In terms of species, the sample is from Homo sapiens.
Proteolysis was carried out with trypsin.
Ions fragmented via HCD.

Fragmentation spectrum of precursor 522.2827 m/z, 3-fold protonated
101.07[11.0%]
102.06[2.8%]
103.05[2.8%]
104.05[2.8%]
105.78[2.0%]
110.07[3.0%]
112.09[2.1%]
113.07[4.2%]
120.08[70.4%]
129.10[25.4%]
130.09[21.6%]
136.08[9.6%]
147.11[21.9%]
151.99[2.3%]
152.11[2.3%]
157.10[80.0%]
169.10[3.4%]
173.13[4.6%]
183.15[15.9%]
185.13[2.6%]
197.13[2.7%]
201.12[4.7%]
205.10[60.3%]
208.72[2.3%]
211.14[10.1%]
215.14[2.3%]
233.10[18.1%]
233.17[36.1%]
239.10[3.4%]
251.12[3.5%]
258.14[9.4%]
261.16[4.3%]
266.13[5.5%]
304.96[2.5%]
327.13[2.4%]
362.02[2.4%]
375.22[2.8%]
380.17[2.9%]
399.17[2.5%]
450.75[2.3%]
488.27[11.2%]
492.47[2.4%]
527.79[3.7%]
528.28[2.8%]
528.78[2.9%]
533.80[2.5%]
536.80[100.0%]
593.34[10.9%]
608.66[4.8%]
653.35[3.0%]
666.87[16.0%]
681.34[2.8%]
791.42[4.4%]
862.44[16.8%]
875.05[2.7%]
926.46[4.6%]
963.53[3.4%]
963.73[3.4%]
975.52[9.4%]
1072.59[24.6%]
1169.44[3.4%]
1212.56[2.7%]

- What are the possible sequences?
  TMFLPLAERMVEK (0.99)

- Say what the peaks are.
  immonium E (102.06), immonium M (104.05), immonium F (120.08), y1-H2O (129.10), y1-NH3 (130.09), y1 (147.11), LP-CO internal (183.15), LA internal (185.13), a2 (205.10), LP internal (211.14), b2 (233.10), FL-CO internal (233.17), y2-H2O (258.14), FL internal (261.16), y3 (375.22), b3 (380.17), y8++ (488.27), y9-H2O++ (527.79), y9-NH3++ (528.28), y9-NH3++ 13C (528.78), y9++ (536.80), y10++ (593.34), y11++ (666.87), y6 (791.42), y7 (862.44), y8 (975.52), y9 (1072.59)

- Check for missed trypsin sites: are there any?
  Total missed: 1 (after R9).

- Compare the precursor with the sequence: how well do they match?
  That is an error of +7.0 ppm, since the calculated m/z is 522.2790.

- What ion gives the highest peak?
  m/z 536.80: y9++, the last 9 residues (PLAERMVEK), charge 2+.

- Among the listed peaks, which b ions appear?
  b2 and b3.